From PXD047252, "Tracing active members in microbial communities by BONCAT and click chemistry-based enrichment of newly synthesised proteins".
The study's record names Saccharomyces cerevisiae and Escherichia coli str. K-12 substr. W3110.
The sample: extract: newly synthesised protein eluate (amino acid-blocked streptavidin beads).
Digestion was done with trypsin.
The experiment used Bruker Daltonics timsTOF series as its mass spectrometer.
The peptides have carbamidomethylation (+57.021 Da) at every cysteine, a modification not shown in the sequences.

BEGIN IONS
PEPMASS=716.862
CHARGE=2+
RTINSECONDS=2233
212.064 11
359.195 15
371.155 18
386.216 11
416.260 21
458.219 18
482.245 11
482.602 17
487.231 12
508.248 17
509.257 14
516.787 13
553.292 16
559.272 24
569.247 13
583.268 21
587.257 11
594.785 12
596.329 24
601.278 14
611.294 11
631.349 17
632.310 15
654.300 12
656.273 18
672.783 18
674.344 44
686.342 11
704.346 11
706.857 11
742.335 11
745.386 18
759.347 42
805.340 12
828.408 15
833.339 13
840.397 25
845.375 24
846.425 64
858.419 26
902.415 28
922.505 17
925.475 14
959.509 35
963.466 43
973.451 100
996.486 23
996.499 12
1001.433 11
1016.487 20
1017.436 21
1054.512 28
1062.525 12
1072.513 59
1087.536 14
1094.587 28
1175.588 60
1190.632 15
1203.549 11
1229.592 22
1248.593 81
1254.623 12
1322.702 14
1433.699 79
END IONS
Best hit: AVSEATAEVDVISAA (prob. 99%)
Explained intensity: 26%; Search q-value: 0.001; Protein: ATP synthase subunit delta (atpH, P0ABA5); Taxon: Escherichia coli; Neutral mass: 1431.709 Da; Residues whose order the peaks leave open: A1-S3, E4-A5, A7-E8, I12-A15
Fragment assignments: 973.45 b10 | 1175.59 y12 | 1072.51 b11 | 759.35 b8 | 1054.51 b11-H2O | 858.42 b9 | 840.40 b9-H2O | 559.27 b6 | 458.22 b5 | 1254.62 b13-H2O